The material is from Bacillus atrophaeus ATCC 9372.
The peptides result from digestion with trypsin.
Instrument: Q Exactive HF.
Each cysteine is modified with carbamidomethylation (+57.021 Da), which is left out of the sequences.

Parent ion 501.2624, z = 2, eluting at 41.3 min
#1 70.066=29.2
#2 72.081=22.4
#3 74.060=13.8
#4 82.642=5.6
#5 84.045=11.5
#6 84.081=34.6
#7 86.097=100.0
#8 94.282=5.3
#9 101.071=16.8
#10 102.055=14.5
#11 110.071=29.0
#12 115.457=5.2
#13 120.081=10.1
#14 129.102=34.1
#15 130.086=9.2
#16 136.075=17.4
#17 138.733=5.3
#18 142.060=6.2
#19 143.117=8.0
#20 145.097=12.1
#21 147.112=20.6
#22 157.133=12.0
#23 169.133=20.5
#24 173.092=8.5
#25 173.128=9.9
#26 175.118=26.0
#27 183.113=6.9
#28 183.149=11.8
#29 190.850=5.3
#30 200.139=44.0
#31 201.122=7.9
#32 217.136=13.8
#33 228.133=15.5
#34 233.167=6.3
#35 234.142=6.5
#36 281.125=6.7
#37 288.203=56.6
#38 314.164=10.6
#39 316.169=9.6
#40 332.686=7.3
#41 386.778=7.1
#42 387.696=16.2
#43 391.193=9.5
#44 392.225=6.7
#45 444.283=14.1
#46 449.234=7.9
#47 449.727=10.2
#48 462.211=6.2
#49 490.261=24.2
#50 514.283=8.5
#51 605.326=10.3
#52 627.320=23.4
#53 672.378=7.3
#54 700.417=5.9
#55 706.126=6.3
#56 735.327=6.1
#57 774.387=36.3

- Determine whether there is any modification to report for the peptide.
  No reportable modification.

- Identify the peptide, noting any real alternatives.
  1. NIFHVSER, 0.99

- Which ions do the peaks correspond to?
  * 72.081 = V immonium
* 84.045 = E-H2O immonium
* 86.097 = L/I immonium
* 102.055 = E immonium
* 110.071 = H immonium
* 120.081 = F immonium
* 175.118 = y1
* 200.139 = a2
* 228.133 = b2
* 314.164 = y5^2+
* 387.696 = y6^2+
* 391.193 = y3
* 490.261 = y4
* 627.320 = y5
* 774.387 = y6

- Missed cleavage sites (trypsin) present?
  Count: 0.

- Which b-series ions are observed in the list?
  b2.

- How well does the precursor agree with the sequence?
  theoretical_mz=501.2618; error=+1.2 ppm.

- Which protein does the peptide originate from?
  ABC membrane transporter (ATP-binding protein) required for cytochrome bd function (BATR1942_17335, A0ABM5M2H7), residues 217 to 224.